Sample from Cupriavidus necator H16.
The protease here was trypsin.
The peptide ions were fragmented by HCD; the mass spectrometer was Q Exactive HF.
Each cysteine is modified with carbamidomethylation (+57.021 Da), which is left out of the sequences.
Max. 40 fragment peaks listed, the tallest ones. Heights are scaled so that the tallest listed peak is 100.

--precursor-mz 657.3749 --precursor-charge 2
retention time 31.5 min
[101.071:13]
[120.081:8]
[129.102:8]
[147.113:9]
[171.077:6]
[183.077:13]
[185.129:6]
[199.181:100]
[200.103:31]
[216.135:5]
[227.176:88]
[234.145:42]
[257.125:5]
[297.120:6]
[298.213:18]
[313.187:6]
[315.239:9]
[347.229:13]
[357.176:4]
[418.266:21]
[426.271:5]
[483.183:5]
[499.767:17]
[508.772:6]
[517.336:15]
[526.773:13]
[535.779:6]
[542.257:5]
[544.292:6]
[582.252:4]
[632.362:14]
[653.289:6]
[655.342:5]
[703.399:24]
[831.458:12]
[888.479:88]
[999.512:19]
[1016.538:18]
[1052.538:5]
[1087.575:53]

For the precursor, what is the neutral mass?
It comes to 1312.735 Da, via (m/z − 1.00728) × 2.

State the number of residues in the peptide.
It has 13 residues.

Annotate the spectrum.
101.07 → Imm-Q
129.10 → y1-H2O+
147.11 → y1+
185.13 → internal LA
199.18 → a2+
200.10 → internal AQ
216.14 → y2-H2O+
227.18 → b2+
234.15 → y2+
257.13 → internal AQG
298.21 → b3+
313.19 → internal LAQ
347.23 → y3+
357.18 → internal ADVA
418.27 → y4+
426.27 → b4+
499.77 → y10-H2O++
508.77 → y10++
517.34 → y5+
535.78 → y11-NH3++
544.29 → y11++
632.36 → y6+
703.40 → y7+
831.46 → y8+
888.48 → y9+
999.51 → y10-NH3+
1016.54 → y10+
1087.58 → y11+

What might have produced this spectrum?
LLAQGQADVAISK
Certainty: 0.99

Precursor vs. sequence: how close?
+0.1 ppm, based on a calculated m/z of 657.3748.

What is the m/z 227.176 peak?
That peak, m/z 227.176, is b2+: the first 2 residues (LL), charge 1+.